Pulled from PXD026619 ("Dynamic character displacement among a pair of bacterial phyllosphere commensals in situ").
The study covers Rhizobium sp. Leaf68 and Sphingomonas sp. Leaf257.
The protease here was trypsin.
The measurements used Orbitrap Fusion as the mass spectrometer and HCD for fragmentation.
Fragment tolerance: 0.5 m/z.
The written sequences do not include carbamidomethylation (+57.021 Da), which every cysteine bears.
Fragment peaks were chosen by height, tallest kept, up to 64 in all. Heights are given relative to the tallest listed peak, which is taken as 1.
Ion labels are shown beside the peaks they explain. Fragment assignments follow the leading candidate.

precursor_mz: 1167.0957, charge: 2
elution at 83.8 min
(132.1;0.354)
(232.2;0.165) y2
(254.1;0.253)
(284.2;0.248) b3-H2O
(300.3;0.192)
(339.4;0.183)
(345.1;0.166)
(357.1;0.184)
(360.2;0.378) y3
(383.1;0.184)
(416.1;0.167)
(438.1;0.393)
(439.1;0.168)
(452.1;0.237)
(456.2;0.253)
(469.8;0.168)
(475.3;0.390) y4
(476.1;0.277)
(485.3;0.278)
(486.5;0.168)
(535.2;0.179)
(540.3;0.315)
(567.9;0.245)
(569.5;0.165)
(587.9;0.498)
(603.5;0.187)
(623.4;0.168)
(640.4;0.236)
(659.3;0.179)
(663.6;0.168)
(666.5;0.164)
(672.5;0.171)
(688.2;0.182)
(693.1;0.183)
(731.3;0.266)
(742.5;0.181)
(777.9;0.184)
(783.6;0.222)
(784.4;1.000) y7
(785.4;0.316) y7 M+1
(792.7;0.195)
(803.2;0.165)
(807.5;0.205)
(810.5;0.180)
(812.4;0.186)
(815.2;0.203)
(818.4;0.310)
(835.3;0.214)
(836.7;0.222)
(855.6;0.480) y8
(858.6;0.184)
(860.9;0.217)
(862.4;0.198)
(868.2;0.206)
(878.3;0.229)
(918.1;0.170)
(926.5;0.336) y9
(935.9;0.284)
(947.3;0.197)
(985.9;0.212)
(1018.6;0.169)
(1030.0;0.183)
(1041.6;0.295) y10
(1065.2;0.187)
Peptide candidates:
  TSISTSVSTLSDIDAAPVIDQGR, probability 90%
Precursor error: +0.4 ppm
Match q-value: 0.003
Precursor neutral mass: 2332.177 Da
Residues whose order the peaks leave open: T1-I13, P17-I19, G22-R23